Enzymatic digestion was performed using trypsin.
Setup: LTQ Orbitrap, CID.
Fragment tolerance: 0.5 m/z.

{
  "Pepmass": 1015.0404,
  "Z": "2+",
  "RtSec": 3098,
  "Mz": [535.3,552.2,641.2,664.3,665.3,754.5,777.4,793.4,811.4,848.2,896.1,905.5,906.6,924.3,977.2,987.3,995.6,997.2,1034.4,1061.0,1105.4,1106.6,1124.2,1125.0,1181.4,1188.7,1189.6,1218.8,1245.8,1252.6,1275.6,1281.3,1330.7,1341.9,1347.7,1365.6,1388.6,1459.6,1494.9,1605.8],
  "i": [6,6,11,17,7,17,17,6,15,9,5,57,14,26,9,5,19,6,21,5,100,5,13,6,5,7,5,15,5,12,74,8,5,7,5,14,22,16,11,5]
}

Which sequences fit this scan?
IGIASQALGIAEGAIEEC(cam)VK (0.99)

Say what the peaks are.
1105.4: y10 | 1275.6: y12 | 905.5: y8 | 924.3: b10 | 1388.6: y13 | 1034.4: y9 | 995.6: b11 | 777.4: y6 | 754.5: b8 | 664.3: y5 | 1459.6: y14 | 811.4: b9 | 1365.6: b15 | 906.6: y8 M+1 | 1252.6: b14 | 1494.9: b16 | 641.2: b7 | 848.2: y7 | 665.3: y5 M+1 | 793.4: b9-H2O | 535.3: y4 | 552.2: b6-H2O | 1181.4: b13 | 1347.7: b15-H2O | 1605.8: b17-H2O

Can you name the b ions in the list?
b7, b8, b9, b10, b11, b13, b14, b15 and b16.

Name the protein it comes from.
Acyl-CoA dehydrogenase (acdA_2, A0A136WB49, Anaerotignum neopropionicum), residues 244 to 263.

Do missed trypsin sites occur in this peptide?
It has none.